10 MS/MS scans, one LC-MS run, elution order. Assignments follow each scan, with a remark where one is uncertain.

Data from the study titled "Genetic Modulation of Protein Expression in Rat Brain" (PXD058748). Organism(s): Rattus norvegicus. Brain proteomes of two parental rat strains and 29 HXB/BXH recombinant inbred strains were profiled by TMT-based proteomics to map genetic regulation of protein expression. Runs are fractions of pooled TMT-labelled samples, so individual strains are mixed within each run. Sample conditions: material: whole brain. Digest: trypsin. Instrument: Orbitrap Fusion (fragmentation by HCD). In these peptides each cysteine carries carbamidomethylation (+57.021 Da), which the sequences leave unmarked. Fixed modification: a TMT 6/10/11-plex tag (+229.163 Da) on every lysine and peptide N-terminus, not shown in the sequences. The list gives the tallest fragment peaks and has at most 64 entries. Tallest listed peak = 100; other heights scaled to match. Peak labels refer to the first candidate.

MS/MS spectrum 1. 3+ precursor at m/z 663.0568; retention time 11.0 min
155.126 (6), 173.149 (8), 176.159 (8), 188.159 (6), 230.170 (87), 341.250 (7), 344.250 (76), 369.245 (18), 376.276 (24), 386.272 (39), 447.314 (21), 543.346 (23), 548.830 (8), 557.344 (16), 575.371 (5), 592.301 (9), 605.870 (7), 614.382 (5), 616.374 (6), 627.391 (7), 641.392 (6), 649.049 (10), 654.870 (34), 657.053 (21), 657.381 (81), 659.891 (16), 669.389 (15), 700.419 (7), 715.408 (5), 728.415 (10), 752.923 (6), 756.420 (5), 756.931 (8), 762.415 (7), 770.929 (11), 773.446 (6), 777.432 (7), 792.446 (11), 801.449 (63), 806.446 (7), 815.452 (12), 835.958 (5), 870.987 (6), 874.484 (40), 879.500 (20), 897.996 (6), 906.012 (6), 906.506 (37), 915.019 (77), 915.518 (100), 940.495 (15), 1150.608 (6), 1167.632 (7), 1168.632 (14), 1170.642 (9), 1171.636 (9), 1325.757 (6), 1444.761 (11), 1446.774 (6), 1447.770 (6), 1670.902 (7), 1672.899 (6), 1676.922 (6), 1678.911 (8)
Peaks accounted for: whole tag 230.17; y1 376.28; b1 386.27; y2 447.31; b6-NH3 2+ 548.83; b6 2+ 557.34; y3 575.37; b7 2+ 605.87; y7 2+ 616.37; a4 641.39; b8-NH3 2+ 654.87; parent-H2O 3+ 657.05; parent-NH3 3+ 657.38; y8 2+ 659.89; b4 669.39; y9-H2O 2+ 715.41; int PGESK 728.42; y10 2+ 752.92; b5 756.42; b10-NH3 2+ 762.42; b10 2+ 770.93; y5 777.43; y11-H2O 2+ 792.45; y11 2+ 801.45; b11 2+ 806.45; y6 874.48; b8 1325.76
Putative IDs:
- RPGESKPDSQAK (high)

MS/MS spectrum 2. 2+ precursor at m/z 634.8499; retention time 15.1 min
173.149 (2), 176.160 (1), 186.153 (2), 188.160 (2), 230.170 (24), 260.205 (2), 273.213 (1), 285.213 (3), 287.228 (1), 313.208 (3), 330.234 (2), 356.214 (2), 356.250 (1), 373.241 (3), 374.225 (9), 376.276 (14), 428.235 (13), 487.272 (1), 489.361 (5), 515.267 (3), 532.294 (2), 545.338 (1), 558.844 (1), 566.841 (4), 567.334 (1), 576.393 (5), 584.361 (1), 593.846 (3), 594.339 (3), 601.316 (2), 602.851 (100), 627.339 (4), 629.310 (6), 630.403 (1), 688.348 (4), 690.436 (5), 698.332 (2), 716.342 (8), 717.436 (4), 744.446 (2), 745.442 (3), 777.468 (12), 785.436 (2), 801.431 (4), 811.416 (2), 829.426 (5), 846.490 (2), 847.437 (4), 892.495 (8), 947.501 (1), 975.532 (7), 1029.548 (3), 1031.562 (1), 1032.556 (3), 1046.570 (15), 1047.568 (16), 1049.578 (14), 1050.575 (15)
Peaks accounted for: whole tag 230.17; y1 376.28; b2-CH4SO 428.24; y2 489.36; b3-CH4SO 515.27; y3 576.39; parent-CH4SO 2+ 602.85; b4-CH4SO 629.31; y4 690.44; b5-CH4SO 716.34; y5 777.47; b6-CH4SO 829.43; y6 892.50
Putative IDs:
- M(+15.99)DSNSLK (fairly high)

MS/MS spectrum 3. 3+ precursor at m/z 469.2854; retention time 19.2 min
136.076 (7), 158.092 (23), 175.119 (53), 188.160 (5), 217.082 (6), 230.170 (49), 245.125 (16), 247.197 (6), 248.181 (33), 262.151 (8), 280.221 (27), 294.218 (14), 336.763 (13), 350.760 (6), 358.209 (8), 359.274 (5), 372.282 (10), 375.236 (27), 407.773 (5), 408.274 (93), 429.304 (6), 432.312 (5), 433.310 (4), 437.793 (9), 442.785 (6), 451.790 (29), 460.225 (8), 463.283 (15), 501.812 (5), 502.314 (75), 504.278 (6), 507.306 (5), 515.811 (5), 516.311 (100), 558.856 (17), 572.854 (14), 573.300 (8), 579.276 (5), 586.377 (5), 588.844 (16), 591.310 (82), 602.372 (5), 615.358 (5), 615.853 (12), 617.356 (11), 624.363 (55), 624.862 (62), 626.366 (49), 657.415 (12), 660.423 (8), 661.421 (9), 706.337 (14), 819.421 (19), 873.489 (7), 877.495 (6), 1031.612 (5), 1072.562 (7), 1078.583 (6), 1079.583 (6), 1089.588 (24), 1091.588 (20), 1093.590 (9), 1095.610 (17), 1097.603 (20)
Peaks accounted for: y1-NH3 158.09; y1 175.12; int SE 217.08; whole tag 230.17; y2-NH3 245.13; y2 262.15; b1 2+ 294.22; b2 2+ 350.76; y3-NH3 358.21; y3 375.24; b3 2+ 408.27; b4-H2O 2+ 442.79; b4 2+ 451.79; parent-H2O 3+ 463.28; y4 504.28; b5-H2O 2+ 507.31; b5 2+ 516.31; b6 2+ 572.85; y5-H2O 573.30; y5 591.31; y6 706.34; y7 819.42; b5 1031.61
Putative IDs:
- KLDSELSR (high)

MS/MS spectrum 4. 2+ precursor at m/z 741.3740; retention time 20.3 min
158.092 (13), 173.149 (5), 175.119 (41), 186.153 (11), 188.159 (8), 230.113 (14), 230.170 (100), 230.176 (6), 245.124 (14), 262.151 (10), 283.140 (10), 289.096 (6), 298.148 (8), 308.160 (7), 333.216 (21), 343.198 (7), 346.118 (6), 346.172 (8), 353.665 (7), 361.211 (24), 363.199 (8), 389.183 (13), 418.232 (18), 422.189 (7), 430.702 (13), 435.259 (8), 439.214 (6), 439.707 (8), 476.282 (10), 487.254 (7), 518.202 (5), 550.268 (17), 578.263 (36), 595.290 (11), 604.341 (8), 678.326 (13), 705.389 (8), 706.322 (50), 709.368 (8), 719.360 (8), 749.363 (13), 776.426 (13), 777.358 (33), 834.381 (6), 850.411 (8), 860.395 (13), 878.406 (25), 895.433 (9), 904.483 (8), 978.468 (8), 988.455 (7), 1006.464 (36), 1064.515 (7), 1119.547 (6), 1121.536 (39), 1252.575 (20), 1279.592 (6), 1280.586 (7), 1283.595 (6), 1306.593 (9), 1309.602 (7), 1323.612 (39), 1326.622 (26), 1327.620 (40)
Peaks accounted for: y1-NH3 158.09; y1 175.12; int TQ 230.11; whole tag 230.17; y2-NH3 245.12; y2 262.15; int CQ 289.10; a1 333.22; int TQL 343.20; int GCQ 346.12; y3-NH3 346.17; b1 361.21; y3 363.20; b2 418.23; y4 476.28; a3 550.27; b3 578.26; y5 604.34; a4 678.33; y6 705.39; b4 706.32; a5 749.36; y7 776.43; b5 777.36; a6 850.41; b6-H2O 860.40; b6 878.41; y8 904.48; a7 978.47; b7-H2O 988.46; b7 1006.46; y9 1064.52; b8 1119.55; y10 1121.54
Putative IDs:
- MGCQATQLTSR (high)

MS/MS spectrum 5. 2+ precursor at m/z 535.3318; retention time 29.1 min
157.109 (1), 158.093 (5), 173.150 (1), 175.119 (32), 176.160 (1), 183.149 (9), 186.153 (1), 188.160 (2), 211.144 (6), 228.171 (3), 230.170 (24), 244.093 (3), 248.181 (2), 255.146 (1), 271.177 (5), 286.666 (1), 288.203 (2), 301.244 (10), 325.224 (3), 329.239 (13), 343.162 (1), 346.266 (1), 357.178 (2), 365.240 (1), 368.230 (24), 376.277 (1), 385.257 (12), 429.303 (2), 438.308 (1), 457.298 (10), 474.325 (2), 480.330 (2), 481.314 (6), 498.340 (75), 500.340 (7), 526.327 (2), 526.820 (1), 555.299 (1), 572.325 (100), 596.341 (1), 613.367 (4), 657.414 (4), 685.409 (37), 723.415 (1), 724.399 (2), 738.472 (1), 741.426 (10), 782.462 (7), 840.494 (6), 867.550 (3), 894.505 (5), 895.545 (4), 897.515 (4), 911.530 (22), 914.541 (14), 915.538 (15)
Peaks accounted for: y1-H2O 157.11; y1-NH3 158.09; y1 175.12; int LP-CO 183.15; int LP 211.14; whole tag 230.17; int QD 244.09; y2-NH3 271.18; y2 288.20; a1 301.24; b1 329.24; int QDL 357.18; y3-NH3 368.23; y3 385.26; a2 429.30; b2 457.30; y4-H2O 480.33; y4-NH3 481.31; y4 498.34; parent-H2O 2+ 526.33; parent-NH3 2+ 526.82; b3-NH3 555.30; b3 572.33; y5-NH3 596.34; y5 613.37; a4 657.41; b4 685.41; y6-H2O 723.42; y6-NH3 724.40; y6 741.43; b5 782.46; a6 867.55; b6 895.55
Putative IDs:
- VQDLPLR (high)

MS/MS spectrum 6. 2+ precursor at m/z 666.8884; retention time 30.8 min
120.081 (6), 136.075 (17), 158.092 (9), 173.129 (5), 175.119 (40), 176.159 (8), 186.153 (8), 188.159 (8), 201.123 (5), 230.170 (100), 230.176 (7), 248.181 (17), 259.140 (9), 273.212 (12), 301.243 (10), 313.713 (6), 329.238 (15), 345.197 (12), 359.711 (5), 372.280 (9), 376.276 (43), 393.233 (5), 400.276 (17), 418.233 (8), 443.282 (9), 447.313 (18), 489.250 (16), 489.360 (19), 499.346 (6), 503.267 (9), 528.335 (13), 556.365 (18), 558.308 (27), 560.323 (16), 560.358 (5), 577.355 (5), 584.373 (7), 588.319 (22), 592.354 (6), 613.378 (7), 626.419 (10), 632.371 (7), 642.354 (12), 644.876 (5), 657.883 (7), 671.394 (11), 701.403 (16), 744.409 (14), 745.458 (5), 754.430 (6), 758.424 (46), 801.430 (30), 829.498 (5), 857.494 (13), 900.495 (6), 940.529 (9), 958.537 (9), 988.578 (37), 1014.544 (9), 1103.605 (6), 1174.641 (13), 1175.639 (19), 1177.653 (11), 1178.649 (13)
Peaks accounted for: y1-NH3 158.09; y1 175.12; whole tag 230.17; y2-NH3 259.14; b1 345.20; b3 489.25; a4 560.32; b4 588.32; y6 632.37; parent-H2O 2+ 657.88; b5 701.40; y7 745.46; b6 758.42; a7 829.50; b7 857.49; b8-H2O 940.53; b8 958.54; y10 988.58
Putative IDs:
- DGSVLGVTVTR (high)

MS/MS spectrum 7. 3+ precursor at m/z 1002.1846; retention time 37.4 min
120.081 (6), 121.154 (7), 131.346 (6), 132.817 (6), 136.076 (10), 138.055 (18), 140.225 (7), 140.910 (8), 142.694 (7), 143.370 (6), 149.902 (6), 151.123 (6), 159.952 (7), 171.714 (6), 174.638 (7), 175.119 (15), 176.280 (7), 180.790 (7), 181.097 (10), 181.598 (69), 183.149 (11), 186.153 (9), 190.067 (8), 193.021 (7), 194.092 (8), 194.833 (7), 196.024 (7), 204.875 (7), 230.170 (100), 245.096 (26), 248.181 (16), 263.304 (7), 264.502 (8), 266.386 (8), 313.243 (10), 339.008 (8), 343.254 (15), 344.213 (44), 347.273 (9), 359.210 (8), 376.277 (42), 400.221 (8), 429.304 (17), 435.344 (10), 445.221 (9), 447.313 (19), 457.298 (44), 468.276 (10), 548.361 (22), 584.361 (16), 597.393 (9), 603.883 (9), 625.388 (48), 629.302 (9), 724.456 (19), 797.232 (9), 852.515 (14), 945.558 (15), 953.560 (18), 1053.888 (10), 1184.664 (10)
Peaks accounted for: whole tag 230.17; b1 344.21; y1 376.28; int AVQT 400.22; a2 429.30; y2 447.31; b2 457.30; y3 548.36; a4 597.39; b4 625.39; b5 724.46; b6 852.52; y7-CH4SO 945.56; b7 953.56
Putative IDs:
- NLPAVQTVAPM(+15.99)PEDSAENM(+15.99)SITAK (fairly high)

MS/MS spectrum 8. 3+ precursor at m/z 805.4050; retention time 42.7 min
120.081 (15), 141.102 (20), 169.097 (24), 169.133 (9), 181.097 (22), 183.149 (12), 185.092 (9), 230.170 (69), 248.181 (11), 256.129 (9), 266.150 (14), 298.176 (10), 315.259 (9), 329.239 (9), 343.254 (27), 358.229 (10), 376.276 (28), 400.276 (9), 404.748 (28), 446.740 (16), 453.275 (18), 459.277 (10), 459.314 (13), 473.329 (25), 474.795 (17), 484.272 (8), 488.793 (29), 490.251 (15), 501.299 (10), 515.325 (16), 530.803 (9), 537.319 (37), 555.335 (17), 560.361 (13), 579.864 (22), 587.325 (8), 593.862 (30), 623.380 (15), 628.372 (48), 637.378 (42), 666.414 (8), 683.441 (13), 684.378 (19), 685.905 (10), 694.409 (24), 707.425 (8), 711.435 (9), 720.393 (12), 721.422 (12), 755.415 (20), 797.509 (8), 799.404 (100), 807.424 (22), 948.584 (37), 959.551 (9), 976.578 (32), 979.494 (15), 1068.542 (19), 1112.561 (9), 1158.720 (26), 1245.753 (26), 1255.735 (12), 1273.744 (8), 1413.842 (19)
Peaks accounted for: immonium F 120.08; whole tag 230.17; a1 315.26; b1 343.25; y1 376.28; y2-CH4SO 459.31; b3-H2O 537.32; b3 555.34; y3-CH4SO 560.36; b4 684.38; y4-CH4SO 720.39; b5 799.40; y5-CH4SO 807.42; b7-H2O 979.49; b8 1068.54; y8-CH4SO 1112.56
Putative IDs:
- LPDEDPTAVAGTFSCTM(+15.99)K (fairly high)

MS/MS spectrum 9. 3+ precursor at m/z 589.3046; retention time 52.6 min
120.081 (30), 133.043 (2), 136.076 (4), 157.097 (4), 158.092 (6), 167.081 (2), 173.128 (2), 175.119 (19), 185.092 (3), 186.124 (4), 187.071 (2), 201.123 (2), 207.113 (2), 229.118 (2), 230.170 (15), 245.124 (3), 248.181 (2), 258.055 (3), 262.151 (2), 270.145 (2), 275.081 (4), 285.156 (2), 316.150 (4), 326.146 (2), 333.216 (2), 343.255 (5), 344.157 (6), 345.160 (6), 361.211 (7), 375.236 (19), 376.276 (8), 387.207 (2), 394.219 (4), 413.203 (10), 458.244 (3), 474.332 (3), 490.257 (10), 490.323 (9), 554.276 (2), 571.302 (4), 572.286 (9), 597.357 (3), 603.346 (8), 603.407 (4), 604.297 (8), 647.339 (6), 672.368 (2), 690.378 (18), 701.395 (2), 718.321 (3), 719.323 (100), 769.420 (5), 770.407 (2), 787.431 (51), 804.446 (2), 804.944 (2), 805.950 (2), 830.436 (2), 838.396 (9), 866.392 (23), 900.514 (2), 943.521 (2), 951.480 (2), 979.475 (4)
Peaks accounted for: immonium F 120.08; int PS-CO 157.10; y1-NH3 158.09; int PS-H2O 167.08; int SL-CO 173.13; y1 175.12; int PS 185.09; int SL 201.12; int LD 229.12; whole tag 230.17; y2-NH3 245.12; y2 262.15; int SLD 316.15; a1 333.22; b1 361.21; y3 375.24; y7 2+ 394.22; int PSLD 413.20; b2 490.26; y5 603.35; b3 604.30; y6-H2O 672.37; y6 690.38; b4 719.32; y7-H2O 769.42; y7-NH3 770.41; y7 787.43; a5 838.40; b5 866.39; y8 900.51; a6 951.48; b6 979.48
Putative IDs:
- MENDFLPSLDLSR (high)

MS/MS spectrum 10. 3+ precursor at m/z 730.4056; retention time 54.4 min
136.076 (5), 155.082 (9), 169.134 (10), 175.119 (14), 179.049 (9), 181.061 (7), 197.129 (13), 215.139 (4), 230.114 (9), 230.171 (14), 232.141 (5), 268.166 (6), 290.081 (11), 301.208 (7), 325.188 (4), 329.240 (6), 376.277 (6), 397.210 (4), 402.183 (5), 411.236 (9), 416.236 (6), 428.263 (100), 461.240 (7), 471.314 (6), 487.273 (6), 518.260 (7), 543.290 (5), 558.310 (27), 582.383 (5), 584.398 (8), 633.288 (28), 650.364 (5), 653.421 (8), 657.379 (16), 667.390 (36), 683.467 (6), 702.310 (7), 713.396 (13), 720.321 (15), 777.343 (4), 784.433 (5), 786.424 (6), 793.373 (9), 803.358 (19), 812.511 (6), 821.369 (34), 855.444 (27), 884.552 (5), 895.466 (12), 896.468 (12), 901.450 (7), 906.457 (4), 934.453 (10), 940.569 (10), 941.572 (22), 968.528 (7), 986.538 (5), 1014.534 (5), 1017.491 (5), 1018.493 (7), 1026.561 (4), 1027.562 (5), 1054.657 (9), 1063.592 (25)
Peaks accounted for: immonium Y 136.08; y1 175.12; whole tag 230.17; b1 329.24; b4 582.38; b5 653.42
Putative IDs:
- VPVGAESQVLLTYEEVAR (low)